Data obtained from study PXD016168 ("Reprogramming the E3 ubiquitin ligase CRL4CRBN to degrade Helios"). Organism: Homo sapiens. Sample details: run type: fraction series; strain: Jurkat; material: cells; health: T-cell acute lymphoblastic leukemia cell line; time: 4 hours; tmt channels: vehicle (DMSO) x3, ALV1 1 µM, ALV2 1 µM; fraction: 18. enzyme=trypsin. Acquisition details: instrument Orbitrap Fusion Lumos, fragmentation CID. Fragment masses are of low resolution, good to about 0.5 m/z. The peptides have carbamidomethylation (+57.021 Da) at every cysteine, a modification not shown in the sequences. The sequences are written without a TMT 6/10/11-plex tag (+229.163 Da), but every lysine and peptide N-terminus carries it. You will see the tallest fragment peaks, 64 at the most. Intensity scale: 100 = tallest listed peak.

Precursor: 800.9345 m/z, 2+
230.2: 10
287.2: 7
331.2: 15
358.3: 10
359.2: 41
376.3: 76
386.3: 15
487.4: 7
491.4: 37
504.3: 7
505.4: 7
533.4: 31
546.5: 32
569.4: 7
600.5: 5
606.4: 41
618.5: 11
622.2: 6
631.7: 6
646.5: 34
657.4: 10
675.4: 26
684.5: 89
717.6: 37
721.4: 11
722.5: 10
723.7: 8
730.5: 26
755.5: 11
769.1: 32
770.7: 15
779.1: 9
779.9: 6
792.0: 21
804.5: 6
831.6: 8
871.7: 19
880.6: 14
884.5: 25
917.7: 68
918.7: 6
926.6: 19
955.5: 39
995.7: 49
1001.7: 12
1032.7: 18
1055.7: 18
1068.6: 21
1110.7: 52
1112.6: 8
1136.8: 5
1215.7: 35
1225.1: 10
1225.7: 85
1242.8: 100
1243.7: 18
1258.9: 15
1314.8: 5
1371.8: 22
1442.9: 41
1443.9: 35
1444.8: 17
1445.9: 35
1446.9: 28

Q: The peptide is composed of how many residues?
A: Number of residues: 10.

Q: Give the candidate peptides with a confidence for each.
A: GVFIAYDDDK (very high)

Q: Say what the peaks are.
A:
- b1, 287.2
- a2 or y1-H2O, 358.3
- y1, 376.3
- b2, 386.3
- y2, 491.4
- b3, 533.4
- y3, 606.4
- a4, 618.5
- b4, 646.5
- b5, 717.6
- y4, 721.4
- parent-H2O^2, 792.0
- b6, 880.6
- y5, 884.5
- y6, 955.5
- b7, 995.7
- y7, 1068.6
- b8, 1110.7
- y8, 1215.7
- b9, 1225.7
- y9, 1314.8

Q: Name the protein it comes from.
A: WD repeat-containing protein 19 (WDR19, Q8NEZ3), residues 571 to 580.